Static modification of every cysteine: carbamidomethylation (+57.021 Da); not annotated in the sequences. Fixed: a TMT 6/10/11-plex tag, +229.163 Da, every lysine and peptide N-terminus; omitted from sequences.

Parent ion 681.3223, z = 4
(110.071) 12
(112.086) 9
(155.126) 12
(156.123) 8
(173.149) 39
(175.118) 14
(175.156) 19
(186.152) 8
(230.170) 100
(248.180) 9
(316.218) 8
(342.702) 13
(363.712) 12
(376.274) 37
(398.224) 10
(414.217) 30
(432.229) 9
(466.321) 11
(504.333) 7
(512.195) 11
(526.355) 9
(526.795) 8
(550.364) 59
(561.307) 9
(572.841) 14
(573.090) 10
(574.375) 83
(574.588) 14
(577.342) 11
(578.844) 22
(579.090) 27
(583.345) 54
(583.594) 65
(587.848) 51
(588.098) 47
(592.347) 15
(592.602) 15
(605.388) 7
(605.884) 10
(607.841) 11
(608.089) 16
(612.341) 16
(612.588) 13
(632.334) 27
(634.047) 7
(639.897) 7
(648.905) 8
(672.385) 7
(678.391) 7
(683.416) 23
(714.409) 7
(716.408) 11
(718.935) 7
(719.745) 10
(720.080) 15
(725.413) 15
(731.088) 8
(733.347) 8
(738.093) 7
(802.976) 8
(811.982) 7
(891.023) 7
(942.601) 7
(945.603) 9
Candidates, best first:
  S[Phospho]DRRS[Phospho]VAS[Phospho]S[Phospho]QPAKPTK	very likely
Modified residues: phosphorylation on S1, phosphorylation on S5, phosphorylation on S8 and phosphorylation on S9
Molecular formula: C94[13C]12H187N28[15N]3O43P4
Calculated monoisotopic mass: 2721.2663 Da
Precursor mass error: -2.3 ppm
Bonds covered: 5 of 15
From protein: Tight junction protein 1 (TJP1, Q07157)
Peak assignments:
mz,ion
112.086,imm(R-NH3)
230.170,cleaved tag
363.712,b4-H3PO4²⁺
376.274,y1
414.217,b2-H3PO4
466.321,y4²⁺
512.195,b2
526.355,internal PAK
550.364,y6²⁺
574.375,y3
605.388,y7-H2O²⁺
605.884,y7-NH3²⁺
648.905,y8-H3PO4²⁺

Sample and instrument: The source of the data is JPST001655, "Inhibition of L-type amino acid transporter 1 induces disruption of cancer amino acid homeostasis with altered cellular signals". Biological source: Homo sapiens. Experimental condition: material: biliary tract cancer cells; strain: KKU-100; time: 15 min; extract: Fe(III)-IMAC phosphopeptide enrichment. Enzyme used for proteolysis: trypsin. Mass spectrometer: Q Exactive.